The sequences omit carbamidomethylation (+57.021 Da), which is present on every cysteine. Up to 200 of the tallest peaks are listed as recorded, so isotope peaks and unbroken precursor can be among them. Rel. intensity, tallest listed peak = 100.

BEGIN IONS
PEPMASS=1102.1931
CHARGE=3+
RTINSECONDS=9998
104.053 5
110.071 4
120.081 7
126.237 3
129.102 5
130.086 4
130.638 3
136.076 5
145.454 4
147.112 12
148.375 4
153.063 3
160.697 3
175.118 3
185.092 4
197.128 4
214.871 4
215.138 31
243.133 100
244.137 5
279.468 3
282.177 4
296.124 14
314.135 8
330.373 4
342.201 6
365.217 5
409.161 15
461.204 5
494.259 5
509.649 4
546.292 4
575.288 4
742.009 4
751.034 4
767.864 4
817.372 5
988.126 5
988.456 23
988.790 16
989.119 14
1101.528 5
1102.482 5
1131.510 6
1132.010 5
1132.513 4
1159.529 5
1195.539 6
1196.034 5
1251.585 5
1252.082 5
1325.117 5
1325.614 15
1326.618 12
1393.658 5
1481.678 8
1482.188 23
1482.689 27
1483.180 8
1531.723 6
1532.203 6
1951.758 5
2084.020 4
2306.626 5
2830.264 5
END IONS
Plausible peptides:
#1 LEVPSEFLQDETVADTNKQYEELMEAFK with an M+1 precursor (prob. 0.70)
#2 LEVPSEFLQDETVADTN(deam)KQYEELMEAFK (prob. 0.10)
#3 LEVPSEFLQDETVADTNKQ(deam)YEELMEAFK (prob. 0.10)
Protein's organism: Homo sapiens
Measured neutral mass: 3303.557 Da (M+1 peak)
Matched peaks (first sequence): 104.053 M immonium; 120.081 F immonium; 129.102 y1-H2O; 130.086 y1-NH3; 136.076 Y immonium; 147.112 y1; 185.092 int. PS; 197.128 int. VP; 215.138 a2; 243.133 b2; 244.137 b2 iso1; 296.124 int. PSE-H2O; 314.135 int. PSE; 342.201 b3; 365.217 y3; 461.204 int. PSEF; 494.259 y4; 988.126 y25^3+; 988.456 y25^3+ iso1; 988.790 y25^3+ iso2; 989.119 y25^3+ iso3; 1159.529 y9; 1251.585 y21^2+; 1252.082 y21^2+ iso1; 1325.117 y22^2+; 1325.614 y22^2+ iso1; 1481.678 y25^2+; 1482.188 y25^2+ iso1; 1482.689 y25^2+ iso2; 1483.180 y25^2+ iso3

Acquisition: Origin (species): Homo sapiens. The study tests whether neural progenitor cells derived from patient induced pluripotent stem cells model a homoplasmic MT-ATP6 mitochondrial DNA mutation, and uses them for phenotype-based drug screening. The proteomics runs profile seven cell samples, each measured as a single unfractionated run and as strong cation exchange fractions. The sample: method: strong cation exchange fractionation; extract: strong cation exchange peptide fraction; fraction: SCX fraction 5. The proteins had been digested by trypsin. MS2 fragmentation method: HCD.